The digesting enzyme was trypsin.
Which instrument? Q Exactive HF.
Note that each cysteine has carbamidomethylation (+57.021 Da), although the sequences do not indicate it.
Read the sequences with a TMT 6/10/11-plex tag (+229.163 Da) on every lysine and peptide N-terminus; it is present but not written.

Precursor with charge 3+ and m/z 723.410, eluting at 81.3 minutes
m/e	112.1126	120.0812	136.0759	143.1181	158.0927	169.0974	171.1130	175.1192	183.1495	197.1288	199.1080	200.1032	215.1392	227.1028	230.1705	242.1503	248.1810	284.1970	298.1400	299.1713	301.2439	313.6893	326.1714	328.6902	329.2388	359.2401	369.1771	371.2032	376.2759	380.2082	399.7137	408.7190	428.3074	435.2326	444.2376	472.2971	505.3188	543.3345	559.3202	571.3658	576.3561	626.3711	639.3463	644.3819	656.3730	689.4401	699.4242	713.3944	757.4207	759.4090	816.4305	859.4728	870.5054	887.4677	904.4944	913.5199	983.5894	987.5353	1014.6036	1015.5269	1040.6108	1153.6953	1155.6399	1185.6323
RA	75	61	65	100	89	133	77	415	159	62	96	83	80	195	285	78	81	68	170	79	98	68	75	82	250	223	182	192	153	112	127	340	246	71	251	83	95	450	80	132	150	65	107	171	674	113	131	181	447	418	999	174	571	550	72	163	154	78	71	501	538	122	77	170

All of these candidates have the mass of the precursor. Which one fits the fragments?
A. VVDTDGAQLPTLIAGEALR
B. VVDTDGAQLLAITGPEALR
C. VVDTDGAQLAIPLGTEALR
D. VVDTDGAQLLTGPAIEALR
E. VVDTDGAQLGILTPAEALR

E, VVDTDGAQLGILTPAEALR.

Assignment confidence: confident, 99%
Peaks accounted for: {"LG-CO internal": 143.1181, "y1-NH3": 158.0927, "PA internal": 169.0974, "LG internal": 171.1130, "y1": 175.1192, "LT-H2O internal": 197.1288, "TP internal": 199.1080, "AQ internal": 200.1032, "LT internal": 215.1392, "whole tag": 230.1705, "QL internal": 242.1503, "LGI internal": 284.1970, "PAE internal": 298.1400, "QLG internal": 299.1713, "a1": 301.2439, "y6^2": 328.6902, "b1": 329.2388, "y3": 359.2401, "PAEA internal": 369.1771, "b2": 428.3074, "b3": 543.3345, "y5": 559.3202, "b4-H2O": 626.3711, "y6-NH3": 639.3463, "b4": 644.3819, "y6": 656.3730, "y7": 757.4207, "b5": 759.4090, "b6": 816.4305, "a7": 859.4728, "y8": 870.5054, "b7": 887.4677, "y9": 983.5894, "a8": 987.5353, "b8": 1015.5269, "y10": 1040.6108, "y11": 1153.6953, "b10": 1185.6323}